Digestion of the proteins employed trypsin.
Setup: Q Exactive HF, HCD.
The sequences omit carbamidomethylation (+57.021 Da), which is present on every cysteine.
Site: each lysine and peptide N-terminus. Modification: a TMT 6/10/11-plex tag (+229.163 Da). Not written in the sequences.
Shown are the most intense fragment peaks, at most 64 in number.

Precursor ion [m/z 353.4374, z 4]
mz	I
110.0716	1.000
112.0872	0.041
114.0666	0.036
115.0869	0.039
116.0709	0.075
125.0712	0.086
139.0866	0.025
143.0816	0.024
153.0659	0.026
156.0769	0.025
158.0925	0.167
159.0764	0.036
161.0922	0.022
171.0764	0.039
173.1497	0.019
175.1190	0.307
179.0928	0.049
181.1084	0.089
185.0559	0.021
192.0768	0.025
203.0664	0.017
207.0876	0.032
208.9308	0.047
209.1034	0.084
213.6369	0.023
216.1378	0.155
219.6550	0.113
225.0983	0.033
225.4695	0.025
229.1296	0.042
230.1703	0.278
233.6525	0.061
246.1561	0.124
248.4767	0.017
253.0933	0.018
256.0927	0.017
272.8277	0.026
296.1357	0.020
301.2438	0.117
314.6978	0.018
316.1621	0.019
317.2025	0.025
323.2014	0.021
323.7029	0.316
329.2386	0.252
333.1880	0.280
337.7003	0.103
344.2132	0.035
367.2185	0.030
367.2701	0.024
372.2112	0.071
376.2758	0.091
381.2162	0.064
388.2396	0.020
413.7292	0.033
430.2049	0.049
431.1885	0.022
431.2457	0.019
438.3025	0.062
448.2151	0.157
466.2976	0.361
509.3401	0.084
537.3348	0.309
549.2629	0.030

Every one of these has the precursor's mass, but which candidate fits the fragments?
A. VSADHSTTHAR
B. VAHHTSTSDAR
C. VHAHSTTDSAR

Answer C: VHAHSTTDSAR.

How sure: 99%
Annotation: 110.0716: imm H | 466.2976: b2 | 537.3348: b3 | 175.1190: y1 | 333.1880: y3 | 230.1703: whole tag | 329.2386: b1 | 158.0925: y1-NH3 | 448.2151: y4 | 246.1561: y2 | 301.2438: a1 | 337.7003: b4^2 | 181.1084: int. HA-CO | 509.3401: a3 | 209.1034: int. HA | 372.2112: b5-H2O^2 | 381.2162: b5^2 | 438.3025: a2 | 233.6525: b2^2 | 430.2049: y4-H2O | 229.1296: y2-NH3 | 112.0872: imm R-NH3 | 159.0764: int. SA | 225.0983: int. HS | 207.0876: int. HS-H2O | 549.2629: y5 | 225.4695: b4^3 | 431.1885: y4-NH3 | 185.0559: int. DS-H2O | 296.1357: int. AHS | 316.1621: y3-NH3 | 203.0664: int. DS